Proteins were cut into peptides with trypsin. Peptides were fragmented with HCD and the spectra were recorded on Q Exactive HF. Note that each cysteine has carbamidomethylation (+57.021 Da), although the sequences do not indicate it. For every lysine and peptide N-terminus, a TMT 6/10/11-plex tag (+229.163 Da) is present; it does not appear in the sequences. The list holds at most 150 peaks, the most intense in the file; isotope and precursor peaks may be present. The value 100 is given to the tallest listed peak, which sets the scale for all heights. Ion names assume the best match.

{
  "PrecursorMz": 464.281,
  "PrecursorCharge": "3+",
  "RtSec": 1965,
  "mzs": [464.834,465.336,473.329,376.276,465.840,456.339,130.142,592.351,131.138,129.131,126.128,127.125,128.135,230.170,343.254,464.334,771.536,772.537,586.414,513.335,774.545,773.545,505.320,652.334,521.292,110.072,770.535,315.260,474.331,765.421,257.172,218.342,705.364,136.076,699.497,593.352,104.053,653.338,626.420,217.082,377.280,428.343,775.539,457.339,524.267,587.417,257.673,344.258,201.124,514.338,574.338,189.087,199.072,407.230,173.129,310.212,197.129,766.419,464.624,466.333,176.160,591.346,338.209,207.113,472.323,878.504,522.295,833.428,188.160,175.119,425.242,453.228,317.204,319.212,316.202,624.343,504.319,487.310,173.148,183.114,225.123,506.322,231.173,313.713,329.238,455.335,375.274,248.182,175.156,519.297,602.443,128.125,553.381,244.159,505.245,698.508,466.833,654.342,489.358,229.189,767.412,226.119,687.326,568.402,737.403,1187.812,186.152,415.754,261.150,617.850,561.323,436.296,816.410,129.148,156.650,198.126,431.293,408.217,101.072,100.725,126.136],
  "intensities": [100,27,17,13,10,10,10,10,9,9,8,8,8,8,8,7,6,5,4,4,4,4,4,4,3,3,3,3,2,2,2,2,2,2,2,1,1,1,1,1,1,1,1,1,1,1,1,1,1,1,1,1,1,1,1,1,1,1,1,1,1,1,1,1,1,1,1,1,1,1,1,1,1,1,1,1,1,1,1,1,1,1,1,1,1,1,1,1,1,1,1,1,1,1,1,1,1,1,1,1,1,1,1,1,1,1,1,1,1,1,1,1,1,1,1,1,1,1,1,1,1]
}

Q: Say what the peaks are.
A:
376.276,y1
513.335,y2
257.172,y2(2+)
626.420,y3
313.713,y3(2+)
521.292,b2
652.334,b3
765.421,b4
878.504,b5
624.343,a3
101.072,Q immonium
104.053,M immonium
110.072,H immonium
136.076,Y immonium
230.170,tag ion
126.128,reporter ion
126.136,reporter ion
127.125,reporter ion
128.125,reporter ion
128.135,reporter ion
129.131,reporter ion
130.142,reporter ion
131.138,reporter ion
231.173,tag ion+i
257.673,y2(2+)+i
377.280,y1+i
514.338,y2+i
522.295,b2+i
653.338,b3+i
654.342,b3+2i
766.419,b4+i

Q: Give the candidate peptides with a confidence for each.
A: YQMIIHK (confidence 0.95)

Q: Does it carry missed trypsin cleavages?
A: It has none.

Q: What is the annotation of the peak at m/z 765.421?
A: It is b4 at m/z 765.421: the first 4 residues (YQMI), charge 1+.

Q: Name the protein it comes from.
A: Arginyl-tRNA--protein transferase 1 (Ate1, A0A8I6AL43), residues 300 to 306.